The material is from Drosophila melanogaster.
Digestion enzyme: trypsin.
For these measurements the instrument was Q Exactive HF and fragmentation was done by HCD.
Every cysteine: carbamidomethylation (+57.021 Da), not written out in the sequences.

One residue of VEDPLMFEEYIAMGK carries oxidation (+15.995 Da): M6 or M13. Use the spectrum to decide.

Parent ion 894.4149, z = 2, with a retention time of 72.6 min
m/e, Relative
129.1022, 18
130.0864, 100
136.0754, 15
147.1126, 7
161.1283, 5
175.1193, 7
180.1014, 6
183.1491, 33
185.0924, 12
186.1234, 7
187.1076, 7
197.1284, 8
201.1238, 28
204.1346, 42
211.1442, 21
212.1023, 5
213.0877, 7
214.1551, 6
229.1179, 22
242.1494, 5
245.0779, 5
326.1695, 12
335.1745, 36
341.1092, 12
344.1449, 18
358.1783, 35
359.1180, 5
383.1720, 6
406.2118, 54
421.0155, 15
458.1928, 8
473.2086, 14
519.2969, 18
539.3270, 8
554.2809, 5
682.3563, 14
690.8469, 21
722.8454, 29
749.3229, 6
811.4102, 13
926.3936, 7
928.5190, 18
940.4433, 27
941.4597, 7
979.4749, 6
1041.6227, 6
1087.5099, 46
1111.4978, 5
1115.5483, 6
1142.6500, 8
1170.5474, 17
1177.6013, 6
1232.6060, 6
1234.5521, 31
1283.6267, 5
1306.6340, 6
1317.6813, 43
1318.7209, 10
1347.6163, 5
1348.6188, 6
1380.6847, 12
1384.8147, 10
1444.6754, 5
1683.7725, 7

The signal assigned to y3 at 335.1745, y4 at 406.2118 and y9 at 1087.5099 is compatible with M6 and not with M13. Position of the modification: M6. Written out: VEDPLM[Oxidation]FEEYIAMGK.

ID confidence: 99%
Ion assignments: 147.1126 is y1 +K, 204.1346 is y2 +G, 335.1745 is y3 +M, 406.2118 is y4 +A, 519.2969 is y5 +I, 682.3563 is y6 +Y, 940.4433 is y8 +EE, 1087.5099 is y9 +F, 1234.5521 is y10 +M[Oxidation], 1444.6754 is y12 +PL, 722.8454 is y12²⁺, 229.1179 is b2 +VE, 344.1449 is b3 +D, 554.2809 is b5 +PL, 129.1022 is y1-H2O, 130.0864 is y1-NH3, 186.1234 is y2-H2O, 187.1076 is y2-NH3, 1170.5474 is y10-CH4SO, 1283.6267 is y11-CH4SO, 1380.6847 is y12-CH4SO, 690.8469 is y12-CH4SO²⁺, 201.1238 is a2, 183.1491 is internal PL-CO, 185.0924 is internal DP-CO, 211.1442 is internal PL, 213.0877 is internal DP, 245.0779 is internal ED, 326.1695 is internal DPL, 358.1783 is internal PLM[Oxidation], 473.2086 is internal DPLM[Oxidation], 136.0754 is Imm-Y